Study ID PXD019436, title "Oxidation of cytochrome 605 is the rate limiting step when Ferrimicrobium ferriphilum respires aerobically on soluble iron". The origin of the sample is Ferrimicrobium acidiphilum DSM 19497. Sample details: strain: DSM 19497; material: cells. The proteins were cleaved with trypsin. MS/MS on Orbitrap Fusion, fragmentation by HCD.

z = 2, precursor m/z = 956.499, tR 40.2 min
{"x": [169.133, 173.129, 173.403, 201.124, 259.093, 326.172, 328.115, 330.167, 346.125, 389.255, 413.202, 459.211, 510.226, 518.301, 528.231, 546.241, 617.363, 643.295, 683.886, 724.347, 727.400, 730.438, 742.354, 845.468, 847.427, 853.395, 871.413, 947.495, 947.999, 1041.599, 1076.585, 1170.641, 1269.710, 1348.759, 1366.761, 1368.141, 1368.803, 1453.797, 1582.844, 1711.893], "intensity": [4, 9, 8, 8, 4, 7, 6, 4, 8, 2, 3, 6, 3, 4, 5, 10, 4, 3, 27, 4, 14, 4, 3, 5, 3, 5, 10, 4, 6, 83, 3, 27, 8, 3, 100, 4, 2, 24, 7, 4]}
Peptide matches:
- SIEESPVEPVDIVETLR (0.99)
Modifications: none | Chemical formula: C83H138N20O31 | Calculated mass: 1910.9837 Da | Bond coverage: 11 of 16 | Protein match: Inositol-3-phosphate synthase (ino1, A0A0D8FT57) | Species: Ferrimicrobium acidiphilum | Peptide ends: one end was not made by the enzyme | Order not fixed by the main ion series: S1-I2, P9-V10, D11-I12, T15-R17
Peaks accounted for: 173.13 = a2, 201.12 = b2, 259.09 = internal-EE, 326.17 = internal-PVE, 328.12 = internal-EES-H2O, 330.17 = b3, 346.13 = internal-EES, 389.26 = y3, 413.20 = internal-ESPV, 459.21 = b4, 518.30 = y4, 528.23 = b5-H2O, 546.24 = b5, 617.36 = y5, 643.30 = b6, 683.89 = y12++, 724.35 = b7-H2O, 727.40 = y13++, 845.47 = y7, 853.40 = b8-H2O, 871.41 = b8, 947.50 = precursor-H2O++, 948.00 = precursor-NH3++, 1041.60 = y9, 1170.64 = y10, 1269.71 = y11, 1348.76 = y12-H2O, 1366.76 = y12, 1453.80 = y13, 1582.84 = y14, 1711.89 = y15